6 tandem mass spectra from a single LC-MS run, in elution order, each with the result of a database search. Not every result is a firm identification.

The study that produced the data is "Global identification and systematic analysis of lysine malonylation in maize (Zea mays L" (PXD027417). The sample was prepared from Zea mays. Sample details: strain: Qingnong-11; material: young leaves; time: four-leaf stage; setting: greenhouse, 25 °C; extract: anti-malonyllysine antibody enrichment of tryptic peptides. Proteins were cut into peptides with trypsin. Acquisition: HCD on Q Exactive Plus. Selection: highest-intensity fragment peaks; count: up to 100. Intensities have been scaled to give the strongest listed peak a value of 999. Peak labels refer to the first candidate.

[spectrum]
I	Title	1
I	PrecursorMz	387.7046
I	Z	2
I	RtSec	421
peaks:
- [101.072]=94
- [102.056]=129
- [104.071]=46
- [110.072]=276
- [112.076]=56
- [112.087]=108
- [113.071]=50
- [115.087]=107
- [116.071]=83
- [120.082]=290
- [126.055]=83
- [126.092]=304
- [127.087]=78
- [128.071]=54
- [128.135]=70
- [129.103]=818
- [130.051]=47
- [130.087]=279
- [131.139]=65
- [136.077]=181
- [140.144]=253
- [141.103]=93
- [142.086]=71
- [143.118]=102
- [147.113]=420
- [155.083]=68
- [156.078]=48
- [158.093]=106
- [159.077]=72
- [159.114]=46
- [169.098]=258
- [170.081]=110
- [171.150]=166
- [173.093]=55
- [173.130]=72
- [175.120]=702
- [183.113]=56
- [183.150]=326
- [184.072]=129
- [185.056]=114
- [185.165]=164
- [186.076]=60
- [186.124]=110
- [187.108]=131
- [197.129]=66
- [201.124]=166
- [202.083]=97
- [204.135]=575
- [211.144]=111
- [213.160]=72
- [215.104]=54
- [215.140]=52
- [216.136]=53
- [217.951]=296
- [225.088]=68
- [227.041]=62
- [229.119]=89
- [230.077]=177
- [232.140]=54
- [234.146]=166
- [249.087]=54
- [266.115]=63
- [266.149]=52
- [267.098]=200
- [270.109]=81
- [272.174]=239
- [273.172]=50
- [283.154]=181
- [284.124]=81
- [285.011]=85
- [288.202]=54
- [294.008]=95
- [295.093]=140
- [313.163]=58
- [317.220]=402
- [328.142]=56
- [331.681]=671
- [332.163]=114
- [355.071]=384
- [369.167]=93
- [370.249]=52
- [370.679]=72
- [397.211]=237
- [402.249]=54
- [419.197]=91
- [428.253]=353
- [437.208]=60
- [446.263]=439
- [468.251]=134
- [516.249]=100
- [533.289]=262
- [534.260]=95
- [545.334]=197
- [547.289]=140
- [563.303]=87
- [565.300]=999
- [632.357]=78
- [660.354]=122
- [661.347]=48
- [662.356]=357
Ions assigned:
mz,ion
147.113,y1 +K
204.135,y2 +G
317.220,y3 +L
446.263,y4 +E
545.334,y5 +V
273.172,y5(2+)
660.354,y6 +D
230.077,b2 +ND
129.103,y1-H2O
130.087,y1-NH3
186.124,y2-H2O
187.108,y2-NH3
428.253,y4-H2O
202.083,a2
102.056,imm(E)
661.347,y6 iso1
Match: NDVELGK, 99%
Molecular formula: C32H55N9O13; Error: +3.5 ppm; Neutral mass: 773.395 Da

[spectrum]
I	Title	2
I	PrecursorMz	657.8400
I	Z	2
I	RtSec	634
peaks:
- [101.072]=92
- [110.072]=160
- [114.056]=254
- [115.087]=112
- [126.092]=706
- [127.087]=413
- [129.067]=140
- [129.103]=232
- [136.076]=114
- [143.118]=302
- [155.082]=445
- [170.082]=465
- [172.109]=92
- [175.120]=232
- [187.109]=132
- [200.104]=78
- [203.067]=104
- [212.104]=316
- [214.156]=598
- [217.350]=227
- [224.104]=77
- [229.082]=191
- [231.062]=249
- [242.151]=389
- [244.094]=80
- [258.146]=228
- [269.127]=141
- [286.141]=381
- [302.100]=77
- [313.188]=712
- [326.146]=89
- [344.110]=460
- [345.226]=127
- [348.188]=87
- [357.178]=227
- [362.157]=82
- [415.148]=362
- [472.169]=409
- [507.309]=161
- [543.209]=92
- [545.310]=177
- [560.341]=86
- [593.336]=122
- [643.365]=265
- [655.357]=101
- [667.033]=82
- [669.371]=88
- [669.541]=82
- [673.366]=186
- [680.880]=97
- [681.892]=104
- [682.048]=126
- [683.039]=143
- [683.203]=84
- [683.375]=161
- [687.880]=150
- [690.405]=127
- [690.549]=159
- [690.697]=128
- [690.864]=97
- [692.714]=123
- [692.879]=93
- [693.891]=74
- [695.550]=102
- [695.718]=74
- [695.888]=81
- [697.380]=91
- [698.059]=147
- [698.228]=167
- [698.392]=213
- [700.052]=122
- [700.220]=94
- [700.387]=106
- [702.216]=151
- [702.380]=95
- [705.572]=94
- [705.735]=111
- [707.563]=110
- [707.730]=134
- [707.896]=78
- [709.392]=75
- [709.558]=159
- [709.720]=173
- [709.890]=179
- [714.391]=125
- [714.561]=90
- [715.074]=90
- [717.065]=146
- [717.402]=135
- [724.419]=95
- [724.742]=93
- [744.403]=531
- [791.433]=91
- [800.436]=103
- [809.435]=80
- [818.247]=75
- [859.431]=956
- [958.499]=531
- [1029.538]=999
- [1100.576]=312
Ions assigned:
mz,ion
175.120,y1 +R
345.226,y3 +AV
545.310,y5 +AE
673.366,y6 +Q
744.403,y7 +A
859.431,y8 +D
958.499,y9 +V
1029.538,y10 +A
1100.576,y11 +A
286.141,b2 +K(+86.00)A
357.178,b3 +A
655.357,y6-H2O
187.109,a1
258.146,a2
242.151,int AAV
101.072,imm(Q)
Match: K(+86.00)AAVDAQAEAVR, 99%
Molecular formula: C54H91N17O21; Error: +6.0 ppm; Neutral mass: 1313.665 Da

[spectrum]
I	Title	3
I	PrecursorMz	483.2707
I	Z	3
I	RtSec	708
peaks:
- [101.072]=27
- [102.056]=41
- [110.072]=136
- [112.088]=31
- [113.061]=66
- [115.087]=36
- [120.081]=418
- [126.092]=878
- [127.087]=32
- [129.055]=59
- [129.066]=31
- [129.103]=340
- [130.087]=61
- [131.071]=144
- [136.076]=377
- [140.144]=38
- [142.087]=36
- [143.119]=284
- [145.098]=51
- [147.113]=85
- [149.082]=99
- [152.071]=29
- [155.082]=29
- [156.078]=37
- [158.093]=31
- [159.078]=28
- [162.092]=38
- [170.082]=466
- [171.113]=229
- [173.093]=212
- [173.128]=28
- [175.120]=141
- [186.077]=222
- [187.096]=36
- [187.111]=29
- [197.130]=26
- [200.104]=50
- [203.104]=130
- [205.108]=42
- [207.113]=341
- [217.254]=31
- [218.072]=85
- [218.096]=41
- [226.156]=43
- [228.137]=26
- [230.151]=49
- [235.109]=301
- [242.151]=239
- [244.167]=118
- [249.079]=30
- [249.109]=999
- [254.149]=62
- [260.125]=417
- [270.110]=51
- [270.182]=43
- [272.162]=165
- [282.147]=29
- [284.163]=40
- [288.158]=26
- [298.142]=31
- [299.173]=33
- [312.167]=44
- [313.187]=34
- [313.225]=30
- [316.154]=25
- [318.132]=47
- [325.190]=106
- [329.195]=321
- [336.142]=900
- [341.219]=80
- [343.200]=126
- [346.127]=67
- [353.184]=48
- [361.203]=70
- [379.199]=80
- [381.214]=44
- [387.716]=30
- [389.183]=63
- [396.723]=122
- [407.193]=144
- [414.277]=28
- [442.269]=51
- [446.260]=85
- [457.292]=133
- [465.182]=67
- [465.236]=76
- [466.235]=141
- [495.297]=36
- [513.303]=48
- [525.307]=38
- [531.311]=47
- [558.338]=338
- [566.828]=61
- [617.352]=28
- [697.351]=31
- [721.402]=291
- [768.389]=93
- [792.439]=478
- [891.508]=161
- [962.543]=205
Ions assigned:
mz,ion
175.120,y1 +R
329.195,y3 +PG
457.292,y4 +K
558.338,y5 +T
721.402,y6 +Y
361.203,y6(2+)
792.439,y7 +A
396.723,y7(2+)
891.508,y8 +V
446.260,y8(2+)
962.543,y9 +A
531.311,y10(2+) +V
566.828,y11(2+) +A
617.352,y12(2+) +T
316.154,b2 +K(+86.00)T
158.093,y1-NH3
312.167,y3-NH3
387.716,y7-H2O(2+)
298.142,b2-H2O
187.111,a1
288.158,a2
242.151,int AVA
254.149,int TAV-H2O
270.182,int VAV
272.162,int TAV
341.219,int AVAV
343.200,int TAVA
112.088,imm(R-NH3)
136.076,imm(Y)
Match: K(+86.00)TAVAVAYTKPGR, 99%
Molecular formula: C64H106N18O20; Error: +5.0 ppm; Neutral mass: 1446.790 Da

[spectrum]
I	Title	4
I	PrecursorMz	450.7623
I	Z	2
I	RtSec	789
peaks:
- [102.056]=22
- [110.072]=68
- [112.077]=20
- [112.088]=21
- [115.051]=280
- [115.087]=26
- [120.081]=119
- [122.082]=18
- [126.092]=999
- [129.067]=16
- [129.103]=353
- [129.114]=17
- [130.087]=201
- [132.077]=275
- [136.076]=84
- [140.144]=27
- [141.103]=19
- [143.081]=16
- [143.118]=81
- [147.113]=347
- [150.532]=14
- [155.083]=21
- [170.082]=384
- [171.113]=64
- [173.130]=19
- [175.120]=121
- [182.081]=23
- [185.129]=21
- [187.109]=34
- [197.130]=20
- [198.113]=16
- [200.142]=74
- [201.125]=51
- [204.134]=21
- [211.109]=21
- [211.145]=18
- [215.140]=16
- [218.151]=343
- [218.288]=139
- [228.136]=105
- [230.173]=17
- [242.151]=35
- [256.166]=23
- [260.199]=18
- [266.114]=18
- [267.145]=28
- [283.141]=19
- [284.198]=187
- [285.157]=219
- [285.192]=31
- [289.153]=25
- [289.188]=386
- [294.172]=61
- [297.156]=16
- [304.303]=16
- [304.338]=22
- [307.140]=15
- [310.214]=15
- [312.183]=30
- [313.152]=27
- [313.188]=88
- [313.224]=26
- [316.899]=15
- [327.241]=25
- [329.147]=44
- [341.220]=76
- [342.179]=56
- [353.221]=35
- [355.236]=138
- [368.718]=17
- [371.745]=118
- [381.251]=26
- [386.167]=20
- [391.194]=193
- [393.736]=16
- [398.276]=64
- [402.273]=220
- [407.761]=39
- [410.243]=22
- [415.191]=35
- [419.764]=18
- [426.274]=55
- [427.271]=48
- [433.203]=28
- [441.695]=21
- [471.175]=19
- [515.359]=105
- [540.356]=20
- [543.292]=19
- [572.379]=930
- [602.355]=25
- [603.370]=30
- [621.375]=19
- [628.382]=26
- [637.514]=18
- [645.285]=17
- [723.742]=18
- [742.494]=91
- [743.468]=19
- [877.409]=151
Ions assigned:
mz,ion
147.113,y1 +K
218.151,y2 +A
289.188,y3 +A
402.273,y4 +L
515.359,y5 +L
572.379,y6 +G
393.736,y7(2+) +K(+86.00)
115.051,b2 +GG
329.147,b3 +K(+86.00)
386.167,b4 +G
129.103,y1-H2O
130.087,y1-NH3
200.142,y2-H2O
201.125,y2-NH3
256.166,int LAA
284.198,int GLL
355.236,int GLLA
Match: GGK(+86.00)GLLAAK, 99%
Molecular formula: C39H69N11O13; Error: +2.7 ppm; Neutral mass: 899.510 Da

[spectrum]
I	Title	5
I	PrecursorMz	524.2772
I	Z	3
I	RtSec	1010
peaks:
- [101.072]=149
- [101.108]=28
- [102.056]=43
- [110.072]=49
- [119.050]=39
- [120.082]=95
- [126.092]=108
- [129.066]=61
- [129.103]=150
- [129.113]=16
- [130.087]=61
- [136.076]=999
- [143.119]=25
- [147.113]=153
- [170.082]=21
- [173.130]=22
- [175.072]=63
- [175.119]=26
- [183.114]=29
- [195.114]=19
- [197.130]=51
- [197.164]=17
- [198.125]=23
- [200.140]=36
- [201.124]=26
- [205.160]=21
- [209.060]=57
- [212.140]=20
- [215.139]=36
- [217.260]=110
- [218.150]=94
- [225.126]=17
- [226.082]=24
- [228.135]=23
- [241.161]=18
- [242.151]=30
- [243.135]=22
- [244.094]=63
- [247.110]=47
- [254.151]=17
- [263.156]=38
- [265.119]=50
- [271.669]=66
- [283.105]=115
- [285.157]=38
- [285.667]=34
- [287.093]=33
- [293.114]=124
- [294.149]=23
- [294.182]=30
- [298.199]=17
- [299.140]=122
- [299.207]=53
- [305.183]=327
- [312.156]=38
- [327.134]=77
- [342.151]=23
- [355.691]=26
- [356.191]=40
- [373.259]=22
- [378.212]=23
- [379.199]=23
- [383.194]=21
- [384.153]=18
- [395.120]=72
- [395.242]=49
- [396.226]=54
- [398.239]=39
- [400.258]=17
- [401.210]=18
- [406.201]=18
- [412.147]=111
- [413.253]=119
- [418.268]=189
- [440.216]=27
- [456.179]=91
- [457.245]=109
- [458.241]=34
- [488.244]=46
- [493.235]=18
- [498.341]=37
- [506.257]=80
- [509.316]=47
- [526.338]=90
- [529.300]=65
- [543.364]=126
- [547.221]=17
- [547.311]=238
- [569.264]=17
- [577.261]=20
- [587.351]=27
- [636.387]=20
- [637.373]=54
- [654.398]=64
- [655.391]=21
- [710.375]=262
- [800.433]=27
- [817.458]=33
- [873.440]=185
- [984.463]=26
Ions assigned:
mz,ion
147.113,y1 +K
218.150,y2 +A
305.183,y3 +S
418.268,y4 +I
547.311,y5 +E
710.375,y6 +Y
355.691,y6(2+)
873.440,y7 +Y
457.245,b3 +K(+86.00)KN
285.667,b4(2+) +L
129.103,y1-H2O
130.087,y1-NH3
200.140,y2-H2O
201.124,y2-NH3
400.258,y4-H2O
529.300,y5-H2O
984.463,y8-NH3
440.216,b3-NH3
215.139,int EI-CO
225.126,int EI-H2O
228.135,int NL
242.151,int LQ
243.135,int EI
265.119,int YE-CO
293.114,int YE
299.140,int YY-CO
327.134,int YY
356.191,int NLQ
401.210,int EISA
406.201,int YEI
456.179,int YYE
493.235,int YEIS
569.264,int YYEI
101.072,imm(Q)
101.108,imm(K)
102.056,imm(E)
136.076,imm(Y)
458.241,b3 iso1
Match: K(+86.00)KNLQYYEISAK, 65% or KK(+86.00)NLQYYEISAK, 35%
The fragments leave the site open.
Neutral mass: 1569.810 Da

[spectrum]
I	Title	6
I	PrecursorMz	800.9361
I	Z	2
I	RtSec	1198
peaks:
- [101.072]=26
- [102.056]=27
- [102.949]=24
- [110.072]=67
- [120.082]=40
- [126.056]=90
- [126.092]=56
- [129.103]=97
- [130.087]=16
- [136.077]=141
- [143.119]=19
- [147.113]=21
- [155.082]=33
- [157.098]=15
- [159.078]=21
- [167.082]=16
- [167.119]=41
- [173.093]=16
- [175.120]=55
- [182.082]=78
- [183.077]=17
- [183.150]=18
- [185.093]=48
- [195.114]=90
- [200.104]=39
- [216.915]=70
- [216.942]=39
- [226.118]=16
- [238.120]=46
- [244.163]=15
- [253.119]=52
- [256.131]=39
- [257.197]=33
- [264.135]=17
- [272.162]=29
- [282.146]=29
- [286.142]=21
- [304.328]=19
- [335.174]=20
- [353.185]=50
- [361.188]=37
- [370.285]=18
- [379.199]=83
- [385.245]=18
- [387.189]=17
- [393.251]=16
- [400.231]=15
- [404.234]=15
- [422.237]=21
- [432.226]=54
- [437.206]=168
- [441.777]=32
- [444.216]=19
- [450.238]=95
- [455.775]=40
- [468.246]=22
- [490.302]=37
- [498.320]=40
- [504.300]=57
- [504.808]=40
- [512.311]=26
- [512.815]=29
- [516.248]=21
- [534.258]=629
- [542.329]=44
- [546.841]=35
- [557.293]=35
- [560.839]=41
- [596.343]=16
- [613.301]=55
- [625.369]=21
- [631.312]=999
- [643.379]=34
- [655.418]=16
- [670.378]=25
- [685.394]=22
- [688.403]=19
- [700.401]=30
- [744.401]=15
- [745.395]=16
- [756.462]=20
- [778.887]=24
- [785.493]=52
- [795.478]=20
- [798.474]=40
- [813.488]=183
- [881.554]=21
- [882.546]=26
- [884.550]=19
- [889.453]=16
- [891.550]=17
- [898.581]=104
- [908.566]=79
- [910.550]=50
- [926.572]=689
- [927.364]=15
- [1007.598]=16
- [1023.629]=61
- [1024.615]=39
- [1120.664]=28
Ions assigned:
mz,ion
182.082,y1 +Y
253.119,y2 +A
437.206,y4 +PS
534.258,y5 +P
631.312,y6 +P
257.197,b2 +KK
516.248,y5-H2O
613.301,y6-H2O
238.120,int PSA-H2O
256.131,int PSA
264.135,int PPS-H2O
272.162,int TGI
282.146,int PPS
353.185,int PPSA
379.199,int PPPS
385.245,int TGII
450.238,int PPPSA
136.077,imm(Y)
Match: KKDK(+86.00)TGIIPPPSAY, 75% or K(+86.00)KDKTGIIPPPSAY, 15% or KK(+86.00)DKTGIIPPPSAY, 5%
The fragments leave the site open.
Neutral mass: 1599.858 Da